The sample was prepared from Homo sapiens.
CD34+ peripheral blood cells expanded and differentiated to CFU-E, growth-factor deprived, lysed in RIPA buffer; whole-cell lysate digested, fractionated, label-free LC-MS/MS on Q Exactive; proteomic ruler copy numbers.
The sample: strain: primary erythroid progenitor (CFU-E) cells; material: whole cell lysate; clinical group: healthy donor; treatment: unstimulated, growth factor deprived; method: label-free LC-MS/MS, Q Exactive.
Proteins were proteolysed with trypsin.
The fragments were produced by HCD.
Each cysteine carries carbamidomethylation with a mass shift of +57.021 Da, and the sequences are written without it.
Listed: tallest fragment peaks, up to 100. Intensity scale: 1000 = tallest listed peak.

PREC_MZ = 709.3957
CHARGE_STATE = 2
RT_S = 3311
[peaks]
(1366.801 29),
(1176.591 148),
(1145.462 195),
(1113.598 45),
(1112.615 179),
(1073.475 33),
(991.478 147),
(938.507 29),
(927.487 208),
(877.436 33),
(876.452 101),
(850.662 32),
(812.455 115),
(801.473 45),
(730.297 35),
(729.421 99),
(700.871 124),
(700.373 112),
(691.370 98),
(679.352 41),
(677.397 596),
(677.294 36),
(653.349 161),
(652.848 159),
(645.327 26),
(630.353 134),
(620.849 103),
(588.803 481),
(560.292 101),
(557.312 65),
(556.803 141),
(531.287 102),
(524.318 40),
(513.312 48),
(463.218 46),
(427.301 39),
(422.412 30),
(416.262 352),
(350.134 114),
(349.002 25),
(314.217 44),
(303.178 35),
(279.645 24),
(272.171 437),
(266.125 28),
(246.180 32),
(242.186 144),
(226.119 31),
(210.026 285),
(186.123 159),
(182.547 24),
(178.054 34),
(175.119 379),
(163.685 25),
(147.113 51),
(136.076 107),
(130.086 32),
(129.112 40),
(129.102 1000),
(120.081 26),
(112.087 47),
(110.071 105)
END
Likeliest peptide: LKGKDM[Oxidation]VVDIQR
Assignment confidence: near certain
Alternative assignments: none
Modifications: oxidation on M6
Formula: C60H108N18O19S
Bonds covered: 11 of 11
Fragment assignments: 175.119 (y1), 303.178 (y2), 416.262 (y3), 531.287 (y4), 630.353 (y5), 729.421 (y6), 876.452 (y7), 991.478 (y8), 560.292 (y9^2), 1176.591 (y10), 588.803 (y10^2), 652.848 (y11^2), 242.186 (b2), 427.301 (b4), 812.455 (y7-CH4SO), 927.487 (y8-CH4SO), 556.803 (y10-CH4SO^2), 620.849 (y11-CH4SO^2), 524.318 (b5-H2O), 677.397 (precursor-CH4SO^2), 700.871 (precursor-NH3^2), 314.217 (internal-KGK), 112.087 (immonium R-NH3), 129.112 (immonium R), 653.349 (y11^2 isotope)